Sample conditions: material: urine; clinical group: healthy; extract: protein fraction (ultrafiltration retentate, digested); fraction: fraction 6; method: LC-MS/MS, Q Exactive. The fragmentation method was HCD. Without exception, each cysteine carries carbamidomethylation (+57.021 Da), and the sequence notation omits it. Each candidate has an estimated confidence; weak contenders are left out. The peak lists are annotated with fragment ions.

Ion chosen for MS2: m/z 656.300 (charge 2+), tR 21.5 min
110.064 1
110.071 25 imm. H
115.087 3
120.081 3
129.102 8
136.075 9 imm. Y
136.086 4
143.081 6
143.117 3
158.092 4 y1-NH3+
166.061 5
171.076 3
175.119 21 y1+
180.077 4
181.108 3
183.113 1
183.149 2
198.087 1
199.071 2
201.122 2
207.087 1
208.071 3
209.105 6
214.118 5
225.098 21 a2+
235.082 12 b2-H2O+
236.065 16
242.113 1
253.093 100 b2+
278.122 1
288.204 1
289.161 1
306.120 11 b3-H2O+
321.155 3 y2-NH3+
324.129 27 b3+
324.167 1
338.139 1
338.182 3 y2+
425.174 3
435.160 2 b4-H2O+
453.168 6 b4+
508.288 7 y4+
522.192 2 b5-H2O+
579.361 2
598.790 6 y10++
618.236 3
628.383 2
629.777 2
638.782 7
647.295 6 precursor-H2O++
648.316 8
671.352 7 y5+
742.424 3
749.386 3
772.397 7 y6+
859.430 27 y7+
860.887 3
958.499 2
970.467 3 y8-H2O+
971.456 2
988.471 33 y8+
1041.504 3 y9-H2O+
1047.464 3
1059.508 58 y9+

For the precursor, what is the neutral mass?
The value is 1310.585 Da, the product of (m/z − 1.00728) and 2.

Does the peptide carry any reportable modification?
None to report.

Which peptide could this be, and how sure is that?
1. DHAESTYGLYR (0.99)

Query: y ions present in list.
y1, y2, y4, y5, y6, y7, y8, y9 and y10.

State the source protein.
6-phosphogluconolactonase (PGLS, O95336), residues 86 to 96.

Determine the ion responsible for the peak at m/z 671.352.
m/z 671.352 is identified as y5+, representing the last 5 residues (YGLYR), charge 1+.